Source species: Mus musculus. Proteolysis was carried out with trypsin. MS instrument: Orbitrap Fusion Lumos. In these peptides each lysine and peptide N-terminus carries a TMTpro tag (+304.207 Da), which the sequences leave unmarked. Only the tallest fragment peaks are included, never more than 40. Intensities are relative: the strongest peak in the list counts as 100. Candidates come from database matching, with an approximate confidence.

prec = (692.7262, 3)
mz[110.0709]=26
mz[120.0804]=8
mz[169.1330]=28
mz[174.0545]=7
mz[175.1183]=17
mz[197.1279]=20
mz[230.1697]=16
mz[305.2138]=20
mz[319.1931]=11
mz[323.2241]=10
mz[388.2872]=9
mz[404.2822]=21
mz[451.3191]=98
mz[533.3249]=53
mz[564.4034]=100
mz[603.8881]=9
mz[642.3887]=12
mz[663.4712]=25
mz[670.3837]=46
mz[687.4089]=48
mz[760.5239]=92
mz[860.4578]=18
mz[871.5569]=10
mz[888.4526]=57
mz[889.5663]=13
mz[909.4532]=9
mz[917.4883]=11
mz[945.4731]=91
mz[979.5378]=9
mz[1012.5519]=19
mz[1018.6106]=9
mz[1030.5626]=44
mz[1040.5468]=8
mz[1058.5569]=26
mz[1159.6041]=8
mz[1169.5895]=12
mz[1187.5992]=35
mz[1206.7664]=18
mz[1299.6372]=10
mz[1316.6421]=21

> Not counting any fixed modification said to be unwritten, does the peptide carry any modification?
Yes. The peptide carries the following: dioxidation on W4.

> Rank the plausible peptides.
1) VEHW[+31.9898]GLEEPVLK	good

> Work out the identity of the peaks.
ion	m/z
imm H	110.0709
internal PV-28	169.1330
internal PV	197.1279
intact tag	305.2138
b1	404.2822
y1	451.3191
b2	533.3249
y2	564.4034
a3	642.3887
y3	663.4712
b3	670.3837
y4	760.5239
a4	860.4578
y5-18	871.5569
b4	888.4526
y5	889.5663
b5	945.4731
y6	1018.6106
a6	1030.5626
b6-18	1040.5468
b6	1058.5569
a7	1159.6041
b7-18	1169.5895
b7	1187.5992
b8	1316.6421

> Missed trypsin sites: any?
Count: 0.

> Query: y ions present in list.
y1, y2, y3, y4, y5 and y6.

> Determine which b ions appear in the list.
b1, b2, b3, b4, b5, b6, b7 and b8.